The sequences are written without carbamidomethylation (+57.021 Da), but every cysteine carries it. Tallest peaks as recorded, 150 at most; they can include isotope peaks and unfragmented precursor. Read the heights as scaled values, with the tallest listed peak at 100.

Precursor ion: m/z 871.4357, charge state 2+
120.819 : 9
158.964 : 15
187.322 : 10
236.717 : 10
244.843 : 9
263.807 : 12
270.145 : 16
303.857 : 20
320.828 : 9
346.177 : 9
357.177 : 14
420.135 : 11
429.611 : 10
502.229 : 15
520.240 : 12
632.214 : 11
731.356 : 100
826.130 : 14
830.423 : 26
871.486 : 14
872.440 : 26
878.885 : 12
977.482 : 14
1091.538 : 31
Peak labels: 731.356 -> y_7; 830.423 -> y_8 +V; 977.482 -> y_9 +F; 1091.538 -> y_10 +N; 270.145 -> b_3-H2O; 357.177 -> b_4-H2O; 520.240 -> b_5-H2O
Best candidate: SSISYINFVPSEAEAK - 90%
Modified residues: none
Formula: C78H120N18O27
Calculated monoisotopic mass: 1740.8570 Da
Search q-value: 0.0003

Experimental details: The origin of the sample is Nitrososphaera viennensis EN76. Conditions of this sample: strain: EN76; material: membrane fraction; medium: freshwater medium with ammonium chloride and pyruvate; setting: continuous bioreactor culture; extract: n-dodecyl-beta-D-maltoside solubilised membrane proteins, gel bands. Enzyme used for proteolysis: trypsin. MS instrument: Q Exactive HF. Fragments with a clear isotope pattern were recalculated as singly charged ions.